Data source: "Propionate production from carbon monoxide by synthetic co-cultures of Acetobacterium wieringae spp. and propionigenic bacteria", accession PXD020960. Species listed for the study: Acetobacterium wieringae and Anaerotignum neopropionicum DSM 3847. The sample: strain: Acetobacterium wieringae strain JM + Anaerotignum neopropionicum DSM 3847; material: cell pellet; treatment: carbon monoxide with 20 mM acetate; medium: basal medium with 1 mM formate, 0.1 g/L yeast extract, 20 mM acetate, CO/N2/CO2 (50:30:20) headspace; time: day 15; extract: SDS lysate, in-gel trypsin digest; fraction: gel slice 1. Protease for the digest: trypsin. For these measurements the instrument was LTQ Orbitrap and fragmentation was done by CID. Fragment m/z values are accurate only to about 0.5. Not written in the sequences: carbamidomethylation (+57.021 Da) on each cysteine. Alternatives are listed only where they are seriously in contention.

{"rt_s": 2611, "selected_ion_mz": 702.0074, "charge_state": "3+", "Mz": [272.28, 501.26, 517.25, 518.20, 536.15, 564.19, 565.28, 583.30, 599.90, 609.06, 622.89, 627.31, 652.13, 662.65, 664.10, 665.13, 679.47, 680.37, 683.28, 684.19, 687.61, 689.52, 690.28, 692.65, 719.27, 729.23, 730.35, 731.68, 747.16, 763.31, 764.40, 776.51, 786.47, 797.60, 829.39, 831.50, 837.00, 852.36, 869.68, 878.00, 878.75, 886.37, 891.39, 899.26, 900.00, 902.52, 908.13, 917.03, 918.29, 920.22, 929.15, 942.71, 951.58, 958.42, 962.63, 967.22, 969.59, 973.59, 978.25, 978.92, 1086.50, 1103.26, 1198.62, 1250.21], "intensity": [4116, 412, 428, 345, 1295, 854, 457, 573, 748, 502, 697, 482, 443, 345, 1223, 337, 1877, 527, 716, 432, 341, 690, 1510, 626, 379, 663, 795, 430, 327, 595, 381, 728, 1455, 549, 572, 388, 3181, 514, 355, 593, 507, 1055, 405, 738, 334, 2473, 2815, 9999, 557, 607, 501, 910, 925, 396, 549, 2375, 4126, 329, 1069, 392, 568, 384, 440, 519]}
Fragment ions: 272.28 y2 +PR | 622.89 y10^2 | 679.47 y11^2 +L | 837.00 y14^2 +TDV | 902.52 y15^2 +M | 967.22 y16^2 +E | 747.16 b7 | 917.03 b16^2 | 908.13 b16-18^2 | 786.47 y13^2 or b14-18^2
Proposed sequence: GNEMTDVLNEFPELKDPR
How sure: near certain
Modified residues: none
Chemical formula: C90H142N24O32S
Calculated mass: 2102.9943 Da
Matched intensity: 45%
Bonds covered: 6 of 17
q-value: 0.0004
Species: Anaerotignum neopropionicum
Order taken from the database: G1-N2, T5-V7, N9-D16, P17-R18